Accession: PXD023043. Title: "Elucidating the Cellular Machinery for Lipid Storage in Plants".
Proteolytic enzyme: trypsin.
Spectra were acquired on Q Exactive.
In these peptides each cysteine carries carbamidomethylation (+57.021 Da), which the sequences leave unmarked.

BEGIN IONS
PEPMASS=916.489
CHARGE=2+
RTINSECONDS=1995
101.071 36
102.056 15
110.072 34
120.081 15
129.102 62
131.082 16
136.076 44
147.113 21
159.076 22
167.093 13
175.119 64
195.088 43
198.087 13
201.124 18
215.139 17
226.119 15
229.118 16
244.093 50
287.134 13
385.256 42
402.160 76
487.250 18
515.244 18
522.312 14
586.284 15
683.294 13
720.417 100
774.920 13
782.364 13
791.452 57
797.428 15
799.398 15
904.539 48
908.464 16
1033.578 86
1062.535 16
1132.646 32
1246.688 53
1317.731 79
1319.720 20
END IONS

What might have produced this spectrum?
SAQDIANVELAPTHPIR - 99%

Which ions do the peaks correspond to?
101.071 is imm Q, 102.056 is imm E, 110.072 is imm H, 131.082 is a(2), 159.076 is b(2), 175.119 is y(1), 201.124 is internal DI-28, 229.118 is internal DI, 244.093 is internal QD, 287.134 is b(3), 385.256 is y(3), 402.160 is b(4), 487.250 is a(5), 515.244 is b(5), 522.312 is y(4), 586.284 is b(6), 683.294 is b(7)-17, 720.417 is y(6), 782.364 is b(8)-17, 791.452 is y(7), 799.398 is b(8), 904.539 is y(8), 1033.578 is y(9), 1132.646 is y(10), 1246.688 is y(11), 1317.731 is y(12)

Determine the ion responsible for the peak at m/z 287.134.
At m/z 287.134 the ion is b(3), which denotes the first 3 residues (SAQ), charge 1+.

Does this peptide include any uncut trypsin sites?
No, none.

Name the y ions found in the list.
y1, y3, y4, y6, y7, y8, y9, y10, y11 and y12.

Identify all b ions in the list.
b2, b3, b4, b5, b6 and b8.